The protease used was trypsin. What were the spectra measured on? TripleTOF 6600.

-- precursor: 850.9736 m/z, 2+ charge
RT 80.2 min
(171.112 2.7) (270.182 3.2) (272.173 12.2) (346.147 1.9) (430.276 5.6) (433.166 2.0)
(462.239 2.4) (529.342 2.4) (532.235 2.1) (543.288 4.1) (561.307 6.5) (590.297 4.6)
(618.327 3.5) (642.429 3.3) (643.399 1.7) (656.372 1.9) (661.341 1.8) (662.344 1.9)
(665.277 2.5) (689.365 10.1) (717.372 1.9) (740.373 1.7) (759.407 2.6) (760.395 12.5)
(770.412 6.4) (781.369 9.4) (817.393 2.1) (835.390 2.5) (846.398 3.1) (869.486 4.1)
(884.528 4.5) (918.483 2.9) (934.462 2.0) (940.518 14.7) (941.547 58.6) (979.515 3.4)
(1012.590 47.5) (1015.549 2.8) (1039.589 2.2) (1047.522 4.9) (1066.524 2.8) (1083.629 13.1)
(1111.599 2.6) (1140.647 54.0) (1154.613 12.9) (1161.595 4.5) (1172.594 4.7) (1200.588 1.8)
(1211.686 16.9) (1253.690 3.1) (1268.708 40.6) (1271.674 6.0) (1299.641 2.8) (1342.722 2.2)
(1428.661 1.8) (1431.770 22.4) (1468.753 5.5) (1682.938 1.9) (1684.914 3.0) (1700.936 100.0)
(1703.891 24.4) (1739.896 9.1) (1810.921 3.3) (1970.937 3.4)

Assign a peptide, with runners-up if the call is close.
{"VAVYGAGAAGNQLVAALR": 0.99}

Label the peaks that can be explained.
parent = 1700.936; y9 = 941.547; y12 = 1140.647; y10 = 1012.590; y14 = 1268.708; y15 = 1431.770; y13 = 1211.686; y11 = 1083.629; b13-H2O = 1154.613; b9 = 760.395; b8 = 689.365; b6 = 561.307; b14 = 1271.674; y4 = 430.276; b13 = 1172.594; y8 = 884.528; b6-H2O = 543.288; b7 = 618.327; y6 = 642.429; b3 = 270.182; b2 = 171.112; y5 = 529.342; b15 = 1342.722

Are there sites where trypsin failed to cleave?
None present.

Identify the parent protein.
UDP-N-acetyl-alpha-D-glucosamine C6 dehydratase (pglF, A0A8H2NTB3), residues 168 to 185.